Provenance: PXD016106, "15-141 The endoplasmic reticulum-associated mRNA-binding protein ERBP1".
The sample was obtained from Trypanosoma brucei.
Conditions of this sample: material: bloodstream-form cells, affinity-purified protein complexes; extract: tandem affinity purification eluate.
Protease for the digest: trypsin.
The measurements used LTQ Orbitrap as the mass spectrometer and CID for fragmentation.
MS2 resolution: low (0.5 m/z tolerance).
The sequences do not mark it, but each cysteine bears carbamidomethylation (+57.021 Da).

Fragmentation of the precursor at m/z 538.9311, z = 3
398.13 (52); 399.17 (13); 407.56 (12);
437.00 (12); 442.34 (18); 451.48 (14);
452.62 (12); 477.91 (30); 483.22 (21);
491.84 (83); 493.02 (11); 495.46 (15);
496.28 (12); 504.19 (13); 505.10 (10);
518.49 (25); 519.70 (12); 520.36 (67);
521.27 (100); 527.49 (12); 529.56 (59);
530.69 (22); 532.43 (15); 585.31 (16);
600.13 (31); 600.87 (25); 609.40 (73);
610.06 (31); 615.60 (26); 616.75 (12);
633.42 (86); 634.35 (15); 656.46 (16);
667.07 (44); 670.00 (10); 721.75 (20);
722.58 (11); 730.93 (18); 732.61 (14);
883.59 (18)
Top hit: GPQDPKEMVDTLER
Confidence: 99%
PTMs: none | Chemical formula: C67H111N19O25S | Error: -0.3 ppm | Bond coverage: 10 of 13 | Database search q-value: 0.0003 | Source protein: ATP-dependent 6-phosphofructokinase (pfk, O15648) | Taxon: Trypanosoma brucei | Precursor neutral mass: 1613.771 Da | Residues whose order the peaks leave open: K6-M8, E13-R14
Ions assigned: y4 (518.49) | y5 (633.42) | y6 (732.61) | y10++ (609.40) | y11++ (667.07) | y12++ (730.93) | y13+++ (520.36) | b4 (398.13) | b5 (495.46) | b8 (883.59) | b8++ (442.34) | b9++ (491.84) | b11++ (600.13) | b12++ (656.46) | b4 isotope (399.17) | y5 isotope (634.35)